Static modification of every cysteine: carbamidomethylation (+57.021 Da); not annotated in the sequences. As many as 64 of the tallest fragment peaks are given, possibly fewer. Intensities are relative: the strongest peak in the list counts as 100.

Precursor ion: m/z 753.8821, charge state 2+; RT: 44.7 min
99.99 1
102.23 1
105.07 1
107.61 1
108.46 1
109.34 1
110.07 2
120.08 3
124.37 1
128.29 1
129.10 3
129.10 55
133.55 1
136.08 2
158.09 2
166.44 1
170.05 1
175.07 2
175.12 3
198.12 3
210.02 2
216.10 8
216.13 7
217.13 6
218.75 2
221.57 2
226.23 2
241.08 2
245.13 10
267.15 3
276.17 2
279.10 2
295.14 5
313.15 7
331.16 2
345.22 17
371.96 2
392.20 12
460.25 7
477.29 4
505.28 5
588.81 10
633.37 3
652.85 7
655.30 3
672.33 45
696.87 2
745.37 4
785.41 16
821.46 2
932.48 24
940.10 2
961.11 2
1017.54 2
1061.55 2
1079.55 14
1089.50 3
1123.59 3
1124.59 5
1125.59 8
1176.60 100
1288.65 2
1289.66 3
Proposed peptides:
#1 DSKPFFIPDDLGR (0.99)
PTMs: none
Formula: C69H103N17O21
Theoretical neutral mass: 1505.7514 Da
Mass error: -1.2 ppm
Share of listed intensity explained: 69%
Precursor neutral mass: 1505.750 Da
Ions assigned: y10 (1176.60); y6 (672.33); b8 (932.48); y3 (345.22); y7 (785.41); y9 (1079.55); int PFF (392.20); y10^2+ (588.81); int PF (245.13); y11^2+ (652.85); int SK (216.13); y4 (460.25); b3-H2O (313.15); int PF-CO (217.13); int PFFI (505.28); int FF (295.14); p-NH3^2+ (745.37); F immonium (120.08); int FF-CO (267.15); int SK-H2O (198.12); y6-NH3 (655.30); y1 (175.12); a2 (175.07); b3 (331.16); y1-NH3 (158.09)

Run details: This sample is of Prevotella intermedia ATCC 25611 = DSM 20706 origin. Experimental condition: strain: ATCC 25611. Protein cleavage by trypsin. The instrument used was Orbitrap Fusion Lumos.